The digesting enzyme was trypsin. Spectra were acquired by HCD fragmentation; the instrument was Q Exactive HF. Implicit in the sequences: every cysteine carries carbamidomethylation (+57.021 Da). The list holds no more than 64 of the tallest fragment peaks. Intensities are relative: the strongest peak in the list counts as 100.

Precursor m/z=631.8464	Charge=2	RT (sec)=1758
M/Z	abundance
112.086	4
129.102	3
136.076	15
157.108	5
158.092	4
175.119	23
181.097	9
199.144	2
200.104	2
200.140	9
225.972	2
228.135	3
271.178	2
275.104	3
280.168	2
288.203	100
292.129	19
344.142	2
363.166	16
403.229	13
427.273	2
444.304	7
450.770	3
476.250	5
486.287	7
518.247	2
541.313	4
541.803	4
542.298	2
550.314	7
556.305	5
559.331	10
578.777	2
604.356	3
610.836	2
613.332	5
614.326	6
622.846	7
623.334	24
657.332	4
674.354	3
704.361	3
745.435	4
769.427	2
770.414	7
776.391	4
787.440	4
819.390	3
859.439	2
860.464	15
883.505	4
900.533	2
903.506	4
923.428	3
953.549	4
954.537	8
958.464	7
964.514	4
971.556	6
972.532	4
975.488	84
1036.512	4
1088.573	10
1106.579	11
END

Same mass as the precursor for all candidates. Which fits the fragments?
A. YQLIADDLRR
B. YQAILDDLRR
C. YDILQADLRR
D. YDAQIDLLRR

Which one? B, YQAILDDLRR. Matching the b and y ions to the spectrum gives 11 for A, 16 for B, 7 for C and 5 for D.

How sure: secure
Labelled peaks: 623.334 = parent-NH3++; 175.119 = y1; 292.129 = b2; 363.166 = b3; 136.076 = immonium Y; 559.331 = y4; 1088.573 = b9; 954.537 = y8-NH3; 444.304 = y3; 486.287 = y8++; 622.846 = parent-H2O++; 550.314 = y9++; 770.414 = y6-NH3; 971.556 = y8; 157.108 = y1-H2O; 476.250 = b4; 883.505 = y7-NH3; 953.549 = y8-H2O; 112.086 = immonium R-NH3; 787.440 = y6; 541.803 = y9-NH3++; 158.092 = y1-NH3; 657.332 = y5-NH3; 674.354 = y5; 704.361 = b6; 275.104 = b2-NH3; 450.770 = y7++; 819.390 = b7; 769.427 = y6-H2O; 900.533 = y7; 200.104 = internal QA; 427.273 = y3-NH3